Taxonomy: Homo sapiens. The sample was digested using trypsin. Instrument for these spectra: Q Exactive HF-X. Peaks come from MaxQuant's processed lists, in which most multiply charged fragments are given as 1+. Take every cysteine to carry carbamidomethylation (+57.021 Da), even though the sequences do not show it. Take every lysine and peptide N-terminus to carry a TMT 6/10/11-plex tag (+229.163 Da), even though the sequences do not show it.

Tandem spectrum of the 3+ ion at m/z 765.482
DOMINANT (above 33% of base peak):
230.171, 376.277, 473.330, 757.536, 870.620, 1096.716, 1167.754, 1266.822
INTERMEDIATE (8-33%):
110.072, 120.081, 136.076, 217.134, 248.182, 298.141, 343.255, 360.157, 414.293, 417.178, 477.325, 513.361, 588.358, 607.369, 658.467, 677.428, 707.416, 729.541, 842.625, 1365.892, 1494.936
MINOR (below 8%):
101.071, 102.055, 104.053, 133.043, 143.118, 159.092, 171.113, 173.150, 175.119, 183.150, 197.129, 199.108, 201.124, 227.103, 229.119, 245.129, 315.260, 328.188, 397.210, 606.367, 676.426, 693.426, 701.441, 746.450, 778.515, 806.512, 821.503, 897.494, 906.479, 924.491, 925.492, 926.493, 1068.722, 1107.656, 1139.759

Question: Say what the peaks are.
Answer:
* 376.277 = y1 +K
* 473.330 = y2 +P
* 588.358 = y3 +D
* 701.441 = y4 +L
* 658.467 = b2 +KA
* 757.536 = b3 +V
* 870.620 = b4 +I
* 1096.716 = b6 +PE
* 1167.754 = b7 +A
* 1266.822 = b8 +V
* 1365.892 = b9 +V
* 1494.936 = b10 +E
* 729.541 = a3
* 842.625 = a4
* 1068.722 = a6
* 1139.759 = a7
* 143.118 = int(AV-CO)
* 171.113 = int(AV)
* 199.108 = int(PE-CO)
* 201.124 = int(VE-CO)
* 227.103 = int(PE)
* 229.119 = int(VE)
* 298.141 = int(PEA)
* 328.188 = int(VVE)
* 397.210 = int(PEAV)
* 102.055 = immonium E
* 230.171 = intact tag

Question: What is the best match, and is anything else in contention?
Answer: KAVIPEAVVEVLDPK
Posterior probability: 0.99
Competing matches: n/a

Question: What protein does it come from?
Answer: Protein arginine N-methyltransferase 3 (PRMT3, O60678), residues 396 to 410.

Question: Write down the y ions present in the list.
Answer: y1, y2, y3 and y4.